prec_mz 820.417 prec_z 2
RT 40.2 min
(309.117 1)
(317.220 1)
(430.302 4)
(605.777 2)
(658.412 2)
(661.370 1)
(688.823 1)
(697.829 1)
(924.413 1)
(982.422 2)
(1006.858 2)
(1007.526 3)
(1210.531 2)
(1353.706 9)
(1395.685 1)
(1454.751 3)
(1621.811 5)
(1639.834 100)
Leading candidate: ANTPFTAAADIDLAVK with a sodium ion in place of a proton (+21.982 Da) (unlocalised)
Certainty: about even
Assigned peaks: {"317.220": "y3", "430.302": "y4", "658.412": "y6", "1353.706": "y13", "1454.751": "y14", "982.422": "b10", "1210.531": "b12", "1639.834": "parent"}

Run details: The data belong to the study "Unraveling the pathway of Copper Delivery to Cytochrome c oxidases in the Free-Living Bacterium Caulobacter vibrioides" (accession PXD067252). Taxon: Caulobacter vibrioides NA1000. The sample: strain: NA1000; material: whole cells. Enzymatic digestion was performed using trypsin. The data come from timsTOF Pro.